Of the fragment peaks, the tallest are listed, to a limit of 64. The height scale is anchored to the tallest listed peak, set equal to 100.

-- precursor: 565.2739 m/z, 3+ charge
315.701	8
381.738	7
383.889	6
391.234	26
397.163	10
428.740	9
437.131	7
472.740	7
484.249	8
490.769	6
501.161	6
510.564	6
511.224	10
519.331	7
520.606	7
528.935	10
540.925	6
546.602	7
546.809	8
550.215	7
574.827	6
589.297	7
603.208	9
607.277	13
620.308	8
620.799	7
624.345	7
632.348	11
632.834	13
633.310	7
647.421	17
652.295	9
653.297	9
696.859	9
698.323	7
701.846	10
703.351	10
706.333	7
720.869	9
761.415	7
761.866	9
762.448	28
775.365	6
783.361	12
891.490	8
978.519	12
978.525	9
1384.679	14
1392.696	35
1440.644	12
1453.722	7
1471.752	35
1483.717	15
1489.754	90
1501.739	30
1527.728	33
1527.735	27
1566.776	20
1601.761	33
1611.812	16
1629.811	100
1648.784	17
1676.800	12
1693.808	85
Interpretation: [Carbamidomethyl]-M[Oxidation]PEDGLSEDKKPFK (confidence 75%); alternatively M[Oxidation]PE[Carbamidomethyl]DGLSEDKKPFK (confidence 5%)
Assignments for the leading candidate:
mz,ion
315.701,y5-NH3^2
391.234,y3
519.331,y4
574.827,y10^2
603.208,b5
647.421,y5
652.295,b11^2
696.859,y12^2
762.448,y6
891.490,y7
978.525,y8
1392.696,y12
1471.752,y13-H2O
1489.754,y13
1693.808,precursor

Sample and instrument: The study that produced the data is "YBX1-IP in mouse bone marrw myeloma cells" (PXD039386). The sample originates from Mus musculus. Sample conditions: material: bone marrow myeloma cells; treatment: immunoprecipitation with anti-YBX1 antibody; extract: YBX1 immunoprecipitate, in-gel trypsin digest. Digested with trypsin. Instrument used: Q Exactive HF. Fragmentation used: CID.